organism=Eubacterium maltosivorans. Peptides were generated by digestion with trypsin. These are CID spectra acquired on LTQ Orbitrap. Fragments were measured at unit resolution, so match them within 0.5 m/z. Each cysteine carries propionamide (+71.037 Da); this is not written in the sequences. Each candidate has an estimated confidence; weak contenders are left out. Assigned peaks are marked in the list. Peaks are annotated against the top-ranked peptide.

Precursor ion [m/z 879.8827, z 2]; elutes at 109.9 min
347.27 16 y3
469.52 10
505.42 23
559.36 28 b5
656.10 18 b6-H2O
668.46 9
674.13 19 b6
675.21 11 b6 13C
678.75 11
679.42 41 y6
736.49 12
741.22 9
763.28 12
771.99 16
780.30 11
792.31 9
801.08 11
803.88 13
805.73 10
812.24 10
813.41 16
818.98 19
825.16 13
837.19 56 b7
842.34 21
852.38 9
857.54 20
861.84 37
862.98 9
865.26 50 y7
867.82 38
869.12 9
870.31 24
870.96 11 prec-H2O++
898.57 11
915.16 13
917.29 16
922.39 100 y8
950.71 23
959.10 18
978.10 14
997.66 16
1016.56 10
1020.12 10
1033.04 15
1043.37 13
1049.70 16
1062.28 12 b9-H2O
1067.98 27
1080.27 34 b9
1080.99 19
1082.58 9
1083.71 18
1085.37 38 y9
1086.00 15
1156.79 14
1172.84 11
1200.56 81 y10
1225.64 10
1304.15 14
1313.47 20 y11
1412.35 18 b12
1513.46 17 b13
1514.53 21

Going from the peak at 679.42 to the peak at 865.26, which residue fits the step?
Gap of 185.84 observed, consistent with residue mass 186.08 for tryptophan (W).

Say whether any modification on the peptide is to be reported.
Modifications to report: none.

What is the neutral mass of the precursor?
A neutral mass of 1757.751 Da follows from (m/z − 1.00728) × 2.

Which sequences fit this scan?
1. SGDWLDYGWCSATAR - 99%

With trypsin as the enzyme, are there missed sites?
Count: 0.